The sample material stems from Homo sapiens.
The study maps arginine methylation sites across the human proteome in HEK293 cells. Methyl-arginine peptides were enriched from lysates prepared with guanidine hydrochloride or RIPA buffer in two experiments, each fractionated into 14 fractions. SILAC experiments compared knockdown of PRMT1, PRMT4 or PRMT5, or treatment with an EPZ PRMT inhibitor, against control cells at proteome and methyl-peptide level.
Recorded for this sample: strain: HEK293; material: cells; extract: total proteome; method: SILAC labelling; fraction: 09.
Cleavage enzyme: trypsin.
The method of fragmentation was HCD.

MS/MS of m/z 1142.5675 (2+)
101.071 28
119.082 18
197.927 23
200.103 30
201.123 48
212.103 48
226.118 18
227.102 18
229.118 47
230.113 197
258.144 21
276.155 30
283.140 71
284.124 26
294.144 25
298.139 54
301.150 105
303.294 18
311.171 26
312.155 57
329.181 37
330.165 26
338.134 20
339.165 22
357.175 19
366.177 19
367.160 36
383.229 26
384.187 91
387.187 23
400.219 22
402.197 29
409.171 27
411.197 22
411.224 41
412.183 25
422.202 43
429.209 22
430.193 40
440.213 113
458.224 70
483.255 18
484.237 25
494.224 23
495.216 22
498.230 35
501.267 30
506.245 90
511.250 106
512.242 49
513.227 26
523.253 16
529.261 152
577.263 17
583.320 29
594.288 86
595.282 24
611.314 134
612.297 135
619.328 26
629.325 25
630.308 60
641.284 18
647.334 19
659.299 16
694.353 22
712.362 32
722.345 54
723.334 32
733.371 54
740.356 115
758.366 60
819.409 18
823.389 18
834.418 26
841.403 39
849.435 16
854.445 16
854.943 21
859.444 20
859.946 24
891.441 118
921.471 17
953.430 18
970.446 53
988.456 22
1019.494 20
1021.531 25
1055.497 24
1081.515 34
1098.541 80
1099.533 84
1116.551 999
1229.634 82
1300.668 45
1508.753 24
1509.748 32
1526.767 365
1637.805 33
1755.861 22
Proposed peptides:
- EVTQATQPEAIPQGTNITEEK	0.99
Elemental formula: C96H158N26O38 | Theoretical neutral mass: 2283.1230 Da | Precursor mass error: -1.1 ppm | Explained intensity: 77% | Bonds covered: 16 of 20 | Protein: BCL-6 corepressor (BCOR, Q6W2J9) | Position in protein: 1236-1256 | Neutral mass: 2283.120 Da | Stretches of unproven order: E1-V2, P8-E9, T18-E19, E20-K21
Peak annotations:
immonium Q 101.07
int QA 200.10
a(2) 201.12
int TQ-H2O 212.10
int QP 226.12
int PE 227.10
b(2) 229.12
int TQ 230.11
y(2)-H2O 258.14
y(2) 276.16
int PQG 283.14
int PEA 298.14
int TQA 301.15
int VTQ-H2O 311.17
b(3)-H2O 312.16
int VTQ 329.18
b(3) 330.17
int PQGT 384.19
y(3)-H2O 387.19
int VTQA 400.22
int TQAT 402.20
int PEAI 411.22
int QATQ 429.21
b(4)-H2O 440.21
b(4) 458.22
int PQGTN 498.23
a(5) 501.27
y(4) 506.25
b(5)-H2O 511.25
b(5) 529.26
int PQGTNI 611.31
b(6)-H2O 612.30
y(5) 619.33
b(6) 630.31
y(6) 733.37
b(7)-H2O 740.36
b(7) 758.37
y(15)-NH3++ 819.41
y(7) 834.42
y(8) 891.44
y(9) 1019.49
b(10) 1055.50
y(10)-H2O 1098.54
y(10)-NH3 1099.53
y(10) 1116.55
y(11) 1229.63
y(12) 1300.67
y(14)-H2O 1508.75
y(14)-NH3 1509.75
y(14) 1526.77
y(15)-NH3 1637.81
y(16) 1755.86